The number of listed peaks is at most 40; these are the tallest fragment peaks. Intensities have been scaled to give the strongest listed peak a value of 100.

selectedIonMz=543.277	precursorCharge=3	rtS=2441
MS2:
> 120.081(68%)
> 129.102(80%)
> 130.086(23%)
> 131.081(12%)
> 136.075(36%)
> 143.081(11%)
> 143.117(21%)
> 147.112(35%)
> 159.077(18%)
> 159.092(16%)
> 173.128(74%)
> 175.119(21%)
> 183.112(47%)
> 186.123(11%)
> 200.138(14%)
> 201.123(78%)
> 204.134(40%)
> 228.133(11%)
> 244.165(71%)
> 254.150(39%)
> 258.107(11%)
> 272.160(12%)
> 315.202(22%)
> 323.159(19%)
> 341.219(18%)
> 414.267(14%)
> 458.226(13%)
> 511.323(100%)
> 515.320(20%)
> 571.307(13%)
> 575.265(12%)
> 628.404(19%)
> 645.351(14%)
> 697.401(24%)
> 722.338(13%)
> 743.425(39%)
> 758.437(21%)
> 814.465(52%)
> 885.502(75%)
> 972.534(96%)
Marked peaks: 147.112 [y1 +K]; 722.338 [y6]; 200.138 [b2 +KA]; 129.102 [y1-H2O]; 130.086 [y1-NH3]; 183.112 [b2-NH3]; 120.081 [Imm-F]
Best candidate: KAFQGFQVDEALM(+15.99)K - 60%; or other - 40%
Precursor neutral mass: 1626.809 Da

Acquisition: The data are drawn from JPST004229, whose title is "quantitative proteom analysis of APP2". organism=Arabidopsis thaliana. Enzyme: trypsin. MS/MS on Orbitrap Exploris 480, fragmentation by HCD.